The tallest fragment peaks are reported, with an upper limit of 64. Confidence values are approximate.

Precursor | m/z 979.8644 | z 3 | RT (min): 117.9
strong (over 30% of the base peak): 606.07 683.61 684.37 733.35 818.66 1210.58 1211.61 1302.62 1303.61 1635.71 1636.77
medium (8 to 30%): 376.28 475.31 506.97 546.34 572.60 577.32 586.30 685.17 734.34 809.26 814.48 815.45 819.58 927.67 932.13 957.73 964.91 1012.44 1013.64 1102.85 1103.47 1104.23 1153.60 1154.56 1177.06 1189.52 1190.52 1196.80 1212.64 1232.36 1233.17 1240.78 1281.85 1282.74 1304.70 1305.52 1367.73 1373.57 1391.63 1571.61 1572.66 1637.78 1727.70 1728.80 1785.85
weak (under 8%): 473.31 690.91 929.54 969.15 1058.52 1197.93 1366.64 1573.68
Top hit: [TMT6plex]-VEGAFPVT[Formyl]MLPGDGVGPELMHAVK[TMT6plex]
Est. probability: 85%
Other possibilities: another sequence or form (confidence 15%)
Calculated mass: 2936.5546 Da
Matched intensity: 69%
Backbone bonds with an ion: 14 of 23
Protein: Isocitrate dehydrogenase [NAD] subunit, mitochondrial (Idh3b, Q91VA7)
Position in protein: 44-67
Species: Mus musculus
Neutral mass: 2936.571 Da
Ion assignments:
| m/z | ion |
|---|---|
| 376.28 | y1+ |
| 475.31 | y2+ |
| 546.34 | y3+ |
| 577.32 | y8++ |
| 586.30 | b4+ |
| 606.07 | y9++ |
| 683.61 | y4+ or y11++ |
| 733.35 | b5+ |
| 734.34 | b5+ isotope |
| 814.48 | y5+ |
| 815.45 | y5+ isotope |
| 818.66 | y14++ |
| 929.54 | b7+ |
| 1058.52 | b8+ |
| 1103.47 | y19++ |
| 1153.60 | y8+ |
| 1177.06 | y20++ |
| 1189.52 | b9+ |
| 1190.52 | b9+ isotope |
| 1196.80 | b21++ |
| 1210.58 | y9+ |
| 1211.61 | y9+ isotope |
| 1232.36 | b22++ or y22-NH3++ |
| 1240.78 | y22++ |
| 1281.85 | b23++ |
| 1302.62 | b10+ |
| 1303.61 | b10+ isotope |
| 1366.64 | y11+ |
| 1571.61 | b13+ |
| 1635.71 | y14+ |
| 1636.77 | y14+ isotope |
| 1727.70 | b15+ |
| 1728.80 | b15+ isotope |

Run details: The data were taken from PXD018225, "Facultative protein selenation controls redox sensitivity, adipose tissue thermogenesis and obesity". This sample is of Mus musculus origin. The sample was digested using trypsin. Spectra were acquired by CID fragmentation; the instrument was LTQ Orbitrap Velos. Low-resolution MS/MS; allow 0.5 m/z on fragment masses.